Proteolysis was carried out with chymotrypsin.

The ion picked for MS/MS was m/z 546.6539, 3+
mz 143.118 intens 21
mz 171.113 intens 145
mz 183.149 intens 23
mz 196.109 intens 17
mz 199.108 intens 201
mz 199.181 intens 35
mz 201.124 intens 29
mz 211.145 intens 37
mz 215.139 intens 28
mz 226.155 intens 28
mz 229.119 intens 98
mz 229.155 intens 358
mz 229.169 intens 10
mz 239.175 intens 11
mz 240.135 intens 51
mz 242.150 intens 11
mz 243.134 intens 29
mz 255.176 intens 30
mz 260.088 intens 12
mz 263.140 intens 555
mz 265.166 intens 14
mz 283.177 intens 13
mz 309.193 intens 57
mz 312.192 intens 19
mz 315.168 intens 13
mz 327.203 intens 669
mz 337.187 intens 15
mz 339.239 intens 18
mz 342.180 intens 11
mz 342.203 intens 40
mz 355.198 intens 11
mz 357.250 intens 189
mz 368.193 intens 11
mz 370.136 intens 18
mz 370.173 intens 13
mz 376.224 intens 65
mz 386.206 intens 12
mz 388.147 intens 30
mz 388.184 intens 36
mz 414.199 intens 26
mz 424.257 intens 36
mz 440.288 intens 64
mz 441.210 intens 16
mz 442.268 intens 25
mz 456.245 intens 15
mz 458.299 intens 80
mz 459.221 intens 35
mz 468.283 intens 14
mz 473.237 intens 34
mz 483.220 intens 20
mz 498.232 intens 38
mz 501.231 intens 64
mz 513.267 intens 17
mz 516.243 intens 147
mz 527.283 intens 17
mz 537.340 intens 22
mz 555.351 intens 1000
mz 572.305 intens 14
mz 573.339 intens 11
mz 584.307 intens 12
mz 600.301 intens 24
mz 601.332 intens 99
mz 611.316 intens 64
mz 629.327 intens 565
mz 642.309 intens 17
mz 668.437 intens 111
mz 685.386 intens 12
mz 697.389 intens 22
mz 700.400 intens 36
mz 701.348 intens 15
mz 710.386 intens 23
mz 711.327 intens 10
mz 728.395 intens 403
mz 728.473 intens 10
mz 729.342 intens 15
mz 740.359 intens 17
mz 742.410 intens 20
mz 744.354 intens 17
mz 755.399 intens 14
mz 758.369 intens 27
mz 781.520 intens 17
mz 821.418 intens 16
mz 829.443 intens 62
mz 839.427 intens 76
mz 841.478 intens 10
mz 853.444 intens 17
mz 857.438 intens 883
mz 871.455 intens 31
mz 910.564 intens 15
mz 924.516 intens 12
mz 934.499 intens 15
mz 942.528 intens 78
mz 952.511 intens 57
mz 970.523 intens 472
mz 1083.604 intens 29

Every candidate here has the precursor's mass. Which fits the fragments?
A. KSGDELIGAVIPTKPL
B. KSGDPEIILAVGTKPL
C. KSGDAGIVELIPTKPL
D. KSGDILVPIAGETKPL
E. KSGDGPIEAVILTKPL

Answer C: KSGDAGIVELIPTKPL. Matched b and y ions: 9 for A, 4 for B, 16 for C, 4 for D and 4 for E.

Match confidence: 0.99
Peak annotations:
- internal-GI-CO, 143.118
- internal-GI, 171.113
- b_2-NH3, 199.108
- internal-VE-CO, 201.124
- y_2-H2O, 211.145
- internal-EL-CO, 215.139
- internal-KP, 226.155
- internal-VE, 229.119
- y_2, 229.155
- internal-AGI, 242.150
- internal-EL, 243.134
- internal-SGD, 260.088
- internal-PTK-H2O, 309.193
- internal-IPT, 312.192
- b_7²⁺, 315.168
- internal-PTK, 327.203
- y_3-H2O, 339.239
- internal-IVE, 342.203
- y_3, 357.250
- b_4-H2O, 370.173
- b_4, 388.184
- internal-PTKP, 424.257
- y_4-H2O, 440.288
- b_5-H2O, 441.210
- y_4, 458.299
- b_5, 459.221
- b_6-H2O, 498.232
- b_6, 516.243
- y_5-H2O, 537.340
- y_5, 555.351
- a_7, 601.332
- b_7-H2O, 611.316
- b_7, 629.327
- y_6, 668.437
- a_8, 700.400
- b_8-H2O, 710.386
- b_8, 728.395
- y_7, 781.520
- a_9, 829.443
- b_9-H2O, 839.427
- b_9, 857.438
- y_8, 910.564
- a_10, 942.528
- b_10-H2O, 952.511
- b_10, 970.523
- b_11, 1083.604